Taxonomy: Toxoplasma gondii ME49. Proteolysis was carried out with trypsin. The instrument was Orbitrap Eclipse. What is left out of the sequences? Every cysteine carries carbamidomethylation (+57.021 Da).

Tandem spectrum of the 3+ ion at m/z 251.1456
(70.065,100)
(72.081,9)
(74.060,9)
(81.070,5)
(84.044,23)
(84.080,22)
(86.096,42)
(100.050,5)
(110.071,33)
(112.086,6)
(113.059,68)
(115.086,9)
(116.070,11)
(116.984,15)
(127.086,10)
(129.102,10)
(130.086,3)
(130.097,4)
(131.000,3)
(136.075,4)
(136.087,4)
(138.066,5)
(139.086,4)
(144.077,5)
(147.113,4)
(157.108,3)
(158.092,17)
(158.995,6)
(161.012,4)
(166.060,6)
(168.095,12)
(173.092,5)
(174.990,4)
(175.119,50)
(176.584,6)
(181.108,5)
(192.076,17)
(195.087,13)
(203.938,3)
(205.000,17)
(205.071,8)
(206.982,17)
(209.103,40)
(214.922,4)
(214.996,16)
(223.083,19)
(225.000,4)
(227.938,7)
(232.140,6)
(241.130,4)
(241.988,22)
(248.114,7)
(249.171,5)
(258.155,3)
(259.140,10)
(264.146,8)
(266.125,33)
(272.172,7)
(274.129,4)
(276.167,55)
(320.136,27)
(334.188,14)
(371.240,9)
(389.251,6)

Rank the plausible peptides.
1) AHGPLTR	0.95

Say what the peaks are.
- 70.07: imm. P
- 276.17: y2
- 175.12: y1
- 86.10: imm. L/I
- 209.10: b2
- 266.13: b3
- 110.07: imm. H
- 158.09: y1-NH3
- 195.09: internal HG
- 259.14: y2-NH3
- 74.06: imm. T
- 371.24: y3-H2O
- 248.11: b3-H2O
- 389.25: y3
- 112.09: imm. R-NH3
- 181.11: a2
- 258.16: y2-H2O
- 157.11: y1-H2O

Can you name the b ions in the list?
b2 and b3.